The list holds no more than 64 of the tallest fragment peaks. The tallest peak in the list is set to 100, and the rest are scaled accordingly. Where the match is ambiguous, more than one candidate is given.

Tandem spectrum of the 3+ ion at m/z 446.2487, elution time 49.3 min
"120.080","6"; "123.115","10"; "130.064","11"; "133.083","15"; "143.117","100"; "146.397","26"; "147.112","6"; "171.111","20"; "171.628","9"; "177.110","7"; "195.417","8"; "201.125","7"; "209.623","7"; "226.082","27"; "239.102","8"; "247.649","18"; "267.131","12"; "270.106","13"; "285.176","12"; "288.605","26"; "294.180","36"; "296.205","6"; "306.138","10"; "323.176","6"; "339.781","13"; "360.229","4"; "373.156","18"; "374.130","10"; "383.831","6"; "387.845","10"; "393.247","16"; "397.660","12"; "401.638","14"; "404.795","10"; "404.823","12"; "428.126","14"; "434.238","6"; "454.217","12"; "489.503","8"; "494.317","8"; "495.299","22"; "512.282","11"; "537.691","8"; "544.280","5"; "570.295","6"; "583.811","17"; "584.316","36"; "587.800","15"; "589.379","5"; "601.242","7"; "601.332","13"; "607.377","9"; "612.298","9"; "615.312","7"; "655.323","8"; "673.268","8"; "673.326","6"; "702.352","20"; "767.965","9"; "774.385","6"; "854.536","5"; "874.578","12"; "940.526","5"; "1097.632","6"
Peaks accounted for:
147.11 → y(1) +K
294.18 → y(2) +F
393.25 → y(3) +V
247.65 → y(4)++ +T
607.38 → y(5) +L
940.53 → y(7) +FW
583.81 → y(9)++ +PE
171.11 → b(2) +GI
544.28 → b(5) +PEF
143.12 → a(2)
673.33 → int. PEFWL
120.08 → imm. F
Sequence: GIPEFWLTVFK (confidence 0.99)
Mods: none
Intensity explained: 29%

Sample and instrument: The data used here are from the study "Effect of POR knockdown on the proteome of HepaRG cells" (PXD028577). The sample was taken from Homo sapiens. Experimental condition: strain: HepaRG; material: differentiated HepaRG cells. The sample was digested using trypsin. Acquired on 6550 iFunnel Q-TOF LC/MS.